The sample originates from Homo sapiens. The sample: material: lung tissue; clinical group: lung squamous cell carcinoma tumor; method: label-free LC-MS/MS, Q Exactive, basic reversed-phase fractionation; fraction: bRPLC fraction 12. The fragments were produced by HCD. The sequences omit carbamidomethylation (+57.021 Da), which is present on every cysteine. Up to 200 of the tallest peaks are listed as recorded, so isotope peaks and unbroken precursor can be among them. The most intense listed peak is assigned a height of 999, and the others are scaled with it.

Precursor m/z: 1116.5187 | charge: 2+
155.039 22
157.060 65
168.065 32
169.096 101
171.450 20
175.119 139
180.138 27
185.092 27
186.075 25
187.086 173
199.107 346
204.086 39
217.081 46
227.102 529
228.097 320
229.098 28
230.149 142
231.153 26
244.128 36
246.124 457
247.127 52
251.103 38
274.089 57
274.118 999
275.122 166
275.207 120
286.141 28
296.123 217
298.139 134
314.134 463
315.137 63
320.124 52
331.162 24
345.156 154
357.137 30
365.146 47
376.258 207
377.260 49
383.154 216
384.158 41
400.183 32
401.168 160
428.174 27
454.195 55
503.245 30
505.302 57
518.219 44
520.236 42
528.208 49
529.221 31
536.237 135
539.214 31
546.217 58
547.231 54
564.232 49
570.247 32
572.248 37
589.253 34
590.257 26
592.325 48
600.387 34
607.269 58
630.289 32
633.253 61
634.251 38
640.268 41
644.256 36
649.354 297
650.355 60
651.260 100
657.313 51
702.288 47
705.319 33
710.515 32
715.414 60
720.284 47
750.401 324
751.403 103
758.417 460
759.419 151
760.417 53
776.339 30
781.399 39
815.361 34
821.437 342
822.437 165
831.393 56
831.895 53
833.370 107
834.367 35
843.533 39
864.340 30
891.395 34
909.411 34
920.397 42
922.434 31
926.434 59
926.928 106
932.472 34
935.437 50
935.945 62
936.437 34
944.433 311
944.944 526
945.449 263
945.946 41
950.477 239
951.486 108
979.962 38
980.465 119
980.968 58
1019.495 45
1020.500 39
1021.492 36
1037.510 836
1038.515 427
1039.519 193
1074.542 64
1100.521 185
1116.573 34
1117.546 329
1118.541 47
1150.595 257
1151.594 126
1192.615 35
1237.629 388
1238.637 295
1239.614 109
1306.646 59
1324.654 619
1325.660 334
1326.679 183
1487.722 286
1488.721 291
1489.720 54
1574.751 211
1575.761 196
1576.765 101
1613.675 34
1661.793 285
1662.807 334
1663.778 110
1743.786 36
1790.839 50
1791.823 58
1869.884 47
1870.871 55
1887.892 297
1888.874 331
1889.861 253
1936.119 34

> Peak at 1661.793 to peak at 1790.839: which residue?
The difference is 129.046, which corresponds to glutamate (E), residue mass 129.043.

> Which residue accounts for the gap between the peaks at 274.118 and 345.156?
Measured gap 71.038 versus residue mass 71.037: a match to alanine (A).

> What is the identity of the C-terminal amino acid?
K (lysine).

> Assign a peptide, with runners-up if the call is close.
{"SWAPESSYSSISEATGSETKK": "99%"}

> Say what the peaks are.
internal AP at 169.096, internal PE-CO at 199.107, internal ES at 217.081, internal PE at 227.102, internal TK at 230.149, internal TK 13C at 231.153, a2+ at 246.124, a2+ 13C at 247.127, internal SY at 251.103, b2+ at 274.118, b2+ 13C at 275.122, y2+ at 275.207, internal PES-H2O at 296.123, internal APE at 298.139, internal PES at 314.134, internal PES 13C at 315.137, b3+ at 345.156, y3+ at 376.258, y3+ 13C at 377.260, internal PESS at 401.168, y4+ at 505.302, internal PESSY at 564.232, y5+ at 592.325, b6-H2O+ at 640.268, y6+ at 649.354, y6+ 13C at 650.355, internal PESSYS at 651.260, y7+ at 750.401, y7+ 13C at 751.403, y8+ at 821.437, y8+ 13C at 822.437, y16++ at 831.393, y16++ 13C at 831.895, y9-H2O+ at 932.472, y18-H2O++ at 935.437, y18-H2O++ 13C at 935.945, y18++ at 944.433, y9+ at 950.477, y9+ 13C at 951.486, y19++ at 979.962, y10-H2O+ at 1019.495, y10-H2O+ 13C at 1020.500, y10+ at 1037.510, y10+ 13C at 1038.515, y10+ 13C2 at 1039.519, y11+ at 1150.595, y11+ 13C at 1151.594, y12+ at 1237.629, y12+ 13C at 1238.637, y13-H2O+ at 1306.646, y13+ at 1324.654, y13+ 13C at 1325.660, y14+ at 1487.722, y14+ 13C at 1488.721, y14+ 13C2 at 1489.720, y15+ at 1574.751, y15+ 13C at 1575.761, y15+ 13C2 at 1576.765, y16+ at 1661.793, y16+ 13C at 1662.807, y17+ at 1790.839, y18-H2O+ at 1869.884, y18+ at 1887.892